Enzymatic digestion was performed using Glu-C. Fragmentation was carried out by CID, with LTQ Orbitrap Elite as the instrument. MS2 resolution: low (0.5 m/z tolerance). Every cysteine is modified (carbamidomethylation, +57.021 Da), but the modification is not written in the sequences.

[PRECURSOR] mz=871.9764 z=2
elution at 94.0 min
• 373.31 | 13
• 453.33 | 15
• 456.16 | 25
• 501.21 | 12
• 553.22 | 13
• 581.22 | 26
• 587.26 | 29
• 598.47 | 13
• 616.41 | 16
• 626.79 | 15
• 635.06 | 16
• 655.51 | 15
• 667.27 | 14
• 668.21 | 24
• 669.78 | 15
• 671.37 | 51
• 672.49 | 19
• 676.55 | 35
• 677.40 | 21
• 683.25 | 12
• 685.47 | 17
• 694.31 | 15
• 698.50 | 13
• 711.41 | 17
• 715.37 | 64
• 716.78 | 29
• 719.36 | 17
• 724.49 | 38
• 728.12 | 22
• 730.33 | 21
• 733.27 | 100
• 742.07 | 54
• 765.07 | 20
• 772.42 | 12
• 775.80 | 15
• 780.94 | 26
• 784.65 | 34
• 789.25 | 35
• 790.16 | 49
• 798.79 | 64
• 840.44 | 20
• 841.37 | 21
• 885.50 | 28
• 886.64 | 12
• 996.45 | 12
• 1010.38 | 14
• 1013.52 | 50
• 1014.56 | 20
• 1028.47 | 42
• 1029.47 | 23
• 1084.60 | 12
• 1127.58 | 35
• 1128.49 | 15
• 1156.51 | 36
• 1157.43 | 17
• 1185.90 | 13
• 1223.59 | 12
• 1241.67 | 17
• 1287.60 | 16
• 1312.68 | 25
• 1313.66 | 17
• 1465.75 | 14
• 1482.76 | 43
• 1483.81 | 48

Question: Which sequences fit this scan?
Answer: TIKIMQGLQNGGAGIIE
Certainty: firm

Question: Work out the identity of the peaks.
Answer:
  456.16 b4
  587.26 b5
  616.41 y7
  685.47 b14++
  715.37 b6
  730.33 y8
  742.07 b15++
  765.07 y15++
  772.42 b7
  841.37 y9-NH3
  885.50 b8
  886.64 b8 13C
  996.45 b9-NH3
  1013.52 b9
  1014.56 b9 13C
  1028.47 y11
  1029.47 y11 13C
  1127.58 b10
  1128.49 b10 13C
  1156.51 y12
  1157.43 y12 13C
  1223.59 b12-H2O
  1241.67 b12
  1287.60 y13
  1312.68 b13
  1313.66 b13 13C
  1465.75 b15-NH3
  1482.76 b15
  1483.81 b15 13C

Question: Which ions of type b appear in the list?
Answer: b4, b5, b6, b7, b8, b9, b10, b12, b13, b14 and b15.

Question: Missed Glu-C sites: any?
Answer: No missed sites.

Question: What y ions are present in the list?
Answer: y7, y8, y11, y12, y13 and y15.

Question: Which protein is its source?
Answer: Tryptophan synthase (trp2, O13831), residues 34 to 50.